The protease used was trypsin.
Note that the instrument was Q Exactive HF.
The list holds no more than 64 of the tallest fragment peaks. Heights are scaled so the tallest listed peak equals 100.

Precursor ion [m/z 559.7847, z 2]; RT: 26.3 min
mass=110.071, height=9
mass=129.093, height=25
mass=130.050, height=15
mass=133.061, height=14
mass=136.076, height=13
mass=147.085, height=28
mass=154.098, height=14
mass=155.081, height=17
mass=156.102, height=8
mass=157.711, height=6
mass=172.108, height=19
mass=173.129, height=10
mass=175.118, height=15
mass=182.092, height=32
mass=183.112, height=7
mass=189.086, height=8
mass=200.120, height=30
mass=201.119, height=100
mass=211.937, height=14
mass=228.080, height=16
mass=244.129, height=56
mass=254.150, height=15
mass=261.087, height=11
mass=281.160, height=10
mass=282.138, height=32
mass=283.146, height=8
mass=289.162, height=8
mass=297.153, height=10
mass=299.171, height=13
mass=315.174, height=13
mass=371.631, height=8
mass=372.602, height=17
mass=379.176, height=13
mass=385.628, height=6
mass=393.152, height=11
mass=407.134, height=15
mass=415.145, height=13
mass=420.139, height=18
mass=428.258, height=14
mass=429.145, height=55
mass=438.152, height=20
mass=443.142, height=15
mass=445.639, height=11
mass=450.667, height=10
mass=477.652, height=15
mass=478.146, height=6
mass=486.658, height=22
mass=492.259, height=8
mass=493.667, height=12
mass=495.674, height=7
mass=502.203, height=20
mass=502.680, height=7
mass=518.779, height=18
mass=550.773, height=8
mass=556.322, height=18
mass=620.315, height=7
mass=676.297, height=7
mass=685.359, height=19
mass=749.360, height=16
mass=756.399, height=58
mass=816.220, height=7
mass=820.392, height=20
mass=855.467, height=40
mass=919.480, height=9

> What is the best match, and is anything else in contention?
QAVAEQLGM[Oxidation]R (confident)

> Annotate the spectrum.
175.12 y1
379.18 y3
492.26 y4
620.32 y5
749.36 y6
820.39 y7
299.17 b3
315.17 y3-CH4SO
428.26 y4-CH4SO
556.32 y5-CH4SO
685.36 y6-CH4SO
756.40 y7-CH4SO
855.47 y8-CH4SO
182.09 b2-H2O
281.16 b3-H2O
172.11 a2
550.77 p-H2O²⁺

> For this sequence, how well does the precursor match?
The calculated value is m/z 559.7848, and the resulting error is -0.1 ppm.